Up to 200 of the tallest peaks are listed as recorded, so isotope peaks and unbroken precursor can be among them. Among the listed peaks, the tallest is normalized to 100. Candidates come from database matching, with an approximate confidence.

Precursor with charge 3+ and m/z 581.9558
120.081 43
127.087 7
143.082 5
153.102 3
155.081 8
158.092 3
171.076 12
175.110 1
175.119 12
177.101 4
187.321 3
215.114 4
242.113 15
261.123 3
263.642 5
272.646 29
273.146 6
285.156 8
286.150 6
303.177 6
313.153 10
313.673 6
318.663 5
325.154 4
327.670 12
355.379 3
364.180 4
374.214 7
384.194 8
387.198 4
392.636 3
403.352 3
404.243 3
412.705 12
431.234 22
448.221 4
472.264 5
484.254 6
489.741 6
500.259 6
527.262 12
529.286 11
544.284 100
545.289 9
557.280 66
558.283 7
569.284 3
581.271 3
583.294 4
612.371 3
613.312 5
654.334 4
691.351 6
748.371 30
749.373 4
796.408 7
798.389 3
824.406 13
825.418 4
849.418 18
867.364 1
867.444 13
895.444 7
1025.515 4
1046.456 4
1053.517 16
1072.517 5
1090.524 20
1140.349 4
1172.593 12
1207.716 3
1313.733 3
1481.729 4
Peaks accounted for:
175.12,y1
303.18,y3
374.21,y4
431.23,y5
544.28,y6
272.65,y6(2+)
691.35,y7
748.37,y8
849.42,y9
1090.52,y12
215.11,b5(2+)
500.26,b6
557.28,b7
654.33,b8
327.67,b8(2+)
384.19,b9(2+)
824.41,b10
412.71,b10(2+)
895.44,b11
448.22,b11(2+)
1053.52,b13
527.26,b13(2+)
158.09,y1-NH3
286.15,y3-NH3
1072.52,y12-H2O
318.66,b8-H2O(2+)
489.74,b12-H2O(2+)
472.26,a6
529.29,a7
796.41,a10
867.44,a11
1025.52,a13
127.09,internal-GP-CO
143.08,internal-AA
155.08,internal-GP
171.08,internal-P(+15.99)G
242.11,internal-P(+15.99)GA
261.12,internal-FP(+15.99)
313.15,internal-P(+15.99)GAA
120.08,imm. F
273.15,y6(2+) M+1
545.29,y6 M+1
558.28,b7 M+1
749.37,y8 M+1
Likeliest peptide: GSRGAAGPP(+15.99)GATGFP(+15.99)GAAGR - 90%
Mods: oxidation on P9 and oxidation on P15; Theoretical neutral mass: 1742.8448 Da; Precursor mass error: +0.4 ppm; Intensity explained: 84%; Bonds covered: 14 of 19; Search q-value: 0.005; Neutral mass: 1742.846 Da; Order taken from the database: G1-A5, A18-G19

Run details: Organism(s): Rattus rattus. The sample: material: limb bone; extract: acid-insoluble guanidine hydrochloride extract. Protein cleavage by trypsin. MS instrument: Q Exactive HF.